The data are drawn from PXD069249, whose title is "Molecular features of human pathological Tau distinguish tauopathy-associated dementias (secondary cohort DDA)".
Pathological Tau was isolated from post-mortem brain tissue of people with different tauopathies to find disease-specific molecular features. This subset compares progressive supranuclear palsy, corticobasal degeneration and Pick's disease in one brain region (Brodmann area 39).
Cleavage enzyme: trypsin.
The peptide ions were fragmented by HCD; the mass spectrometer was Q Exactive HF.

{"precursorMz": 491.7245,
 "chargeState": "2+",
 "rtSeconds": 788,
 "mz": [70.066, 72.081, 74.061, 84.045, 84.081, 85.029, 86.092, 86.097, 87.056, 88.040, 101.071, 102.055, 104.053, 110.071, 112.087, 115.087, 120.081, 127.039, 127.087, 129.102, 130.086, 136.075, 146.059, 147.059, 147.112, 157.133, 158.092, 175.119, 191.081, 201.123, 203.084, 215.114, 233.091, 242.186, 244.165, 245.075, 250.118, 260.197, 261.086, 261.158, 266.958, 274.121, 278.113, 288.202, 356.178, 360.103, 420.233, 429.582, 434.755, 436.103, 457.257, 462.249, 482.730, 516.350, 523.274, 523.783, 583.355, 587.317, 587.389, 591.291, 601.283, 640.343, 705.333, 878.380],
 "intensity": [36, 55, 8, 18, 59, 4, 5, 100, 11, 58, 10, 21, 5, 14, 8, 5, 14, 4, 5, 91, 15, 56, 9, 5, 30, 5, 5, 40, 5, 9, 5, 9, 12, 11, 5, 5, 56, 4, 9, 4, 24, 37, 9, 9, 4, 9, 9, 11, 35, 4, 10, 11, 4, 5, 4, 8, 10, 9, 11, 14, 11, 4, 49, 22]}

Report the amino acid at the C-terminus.
Residue: arginine (R).

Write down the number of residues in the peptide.
The peptide is 7 residues long.

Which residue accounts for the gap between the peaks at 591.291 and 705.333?
They sit 114.042 apart, and that matches asparagine (N) (residue mass 114.043).

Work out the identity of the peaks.
imm E-H2O 84.045
imm L/I 86.097
a1 87.056
imm E 102.055
imm R-NH3 112.087
imm Y 136.075
y1-NH3 158.092
y1 175.119
a2 250.118
b2-NH3 261.086
b2 278.113
y2 288.202
y3 462.249
y4 591.291
y5 705.333

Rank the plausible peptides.
NYNEC(pam)IR
Est. probability: 99%
Other contenders: none in contention